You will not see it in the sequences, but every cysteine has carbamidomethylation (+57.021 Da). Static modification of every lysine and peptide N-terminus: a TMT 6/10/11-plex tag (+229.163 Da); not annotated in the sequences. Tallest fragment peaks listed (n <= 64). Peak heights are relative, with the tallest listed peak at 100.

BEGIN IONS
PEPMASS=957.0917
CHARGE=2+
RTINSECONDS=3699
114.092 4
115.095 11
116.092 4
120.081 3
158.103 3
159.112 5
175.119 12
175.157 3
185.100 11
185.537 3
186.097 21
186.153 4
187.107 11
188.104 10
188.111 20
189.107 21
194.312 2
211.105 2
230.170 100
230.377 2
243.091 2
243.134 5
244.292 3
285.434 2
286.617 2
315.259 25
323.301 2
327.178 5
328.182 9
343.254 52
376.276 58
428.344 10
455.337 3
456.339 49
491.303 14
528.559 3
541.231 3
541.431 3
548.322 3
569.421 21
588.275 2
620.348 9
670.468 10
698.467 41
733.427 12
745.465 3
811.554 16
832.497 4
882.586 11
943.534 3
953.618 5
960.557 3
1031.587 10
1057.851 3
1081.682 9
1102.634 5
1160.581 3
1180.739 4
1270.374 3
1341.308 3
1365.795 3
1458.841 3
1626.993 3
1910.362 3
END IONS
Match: LILELAAQVLEDK
ID confidence: 99%
Modifications: only the fixed ones; Theoretical neutral mass: 1912.1651 Da; Precursor mass error: +2.0 ppm; Share of listed intensity explained: 69%; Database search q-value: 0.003; Protein match: Calsequestrin-1 (Casq1, O09165); Position in protein: 90-102; Organism: Mus musculus; Precursor neutral mass: 1912.169 Da; Specificity: one end was not made by the enzyme; Order not shown by the fragments: none
Assignments: 376.28 is y1, 491.30 is y2, 620.35 is y3, 733.43 is y4, 832.50 is y5, 960.56 is y6, 1031.59 is y7, 1102.63 is y8, 343.25 is b1, 456.34 is b2, 569.42 is b3, 698.47 is b4, 811.55 is b5, 882.59 is b6, 953.62 is b7, 1081.68 is b8, 1180.74 is b9, 943.53 is y6-NH3, 315.26 is a1, 428.34 is a2, 541.43 is a3, 670.47 is a4, 243.13 is int. LE, 230.17 is intact tag

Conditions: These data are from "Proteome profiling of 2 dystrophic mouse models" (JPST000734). Material from Mus musculus was analysed. Conditions of this sample: strain: C57BL/6 background; material: tibialis anterior muscle; health: mixed: healthy and Duchenne muscular dystrophy models; time: 80 weeks of age; multiplexed genotypes: wild type, mdx, mdx52 (3 mice each); fraction: IEF fraction 31. The proteins were cleaved with trypsin. Mass spectrometer: Q Exactive. Fragmentation method: HCD.